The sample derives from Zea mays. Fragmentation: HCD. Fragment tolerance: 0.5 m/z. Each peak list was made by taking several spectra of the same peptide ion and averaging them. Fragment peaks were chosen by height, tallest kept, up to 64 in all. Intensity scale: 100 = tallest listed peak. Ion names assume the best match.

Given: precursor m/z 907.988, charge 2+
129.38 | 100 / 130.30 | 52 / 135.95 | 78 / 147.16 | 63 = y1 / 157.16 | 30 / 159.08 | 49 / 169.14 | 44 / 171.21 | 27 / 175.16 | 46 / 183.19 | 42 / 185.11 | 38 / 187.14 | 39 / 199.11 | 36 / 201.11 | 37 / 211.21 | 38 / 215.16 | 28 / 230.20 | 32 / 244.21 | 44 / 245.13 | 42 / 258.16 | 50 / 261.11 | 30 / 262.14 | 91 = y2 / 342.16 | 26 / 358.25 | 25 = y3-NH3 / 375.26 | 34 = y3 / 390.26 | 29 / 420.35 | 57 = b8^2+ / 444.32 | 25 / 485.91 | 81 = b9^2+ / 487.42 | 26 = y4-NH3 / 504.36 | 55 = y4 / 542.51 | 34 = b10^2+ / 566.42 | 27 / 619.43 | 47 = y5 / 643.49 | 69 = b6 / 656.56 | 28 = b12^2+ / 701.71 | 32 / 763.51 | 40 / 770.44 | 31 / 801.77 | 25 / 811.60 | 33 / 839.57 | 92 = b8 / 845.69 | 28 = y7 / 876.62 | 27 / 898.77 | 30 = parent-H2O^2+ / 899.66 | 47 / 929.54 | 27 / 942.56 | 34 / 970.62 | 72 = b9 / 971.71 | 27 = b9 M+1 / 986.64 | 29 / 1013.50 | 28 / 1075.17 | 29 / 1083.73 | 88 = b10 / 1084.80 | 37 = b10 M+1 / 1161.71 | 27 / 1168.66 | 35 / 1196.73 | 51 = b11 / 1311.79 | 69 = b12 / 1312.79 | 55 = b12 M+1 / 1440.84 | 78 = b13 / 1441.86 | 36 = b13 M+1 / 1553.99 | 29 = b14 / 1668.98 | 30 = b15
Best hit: RVSVSNPVMLLDEIDK (very high, 99%)
Formula: C78H135N21O26S; Intensity explained: 48%; Bond coverage: 9 of 15; Protein match: Lon protease homolog 2, peroxisomal (LON1, P93647); Organism: Zea mays; Residues the ladder does not order: R1-N6, P7-V8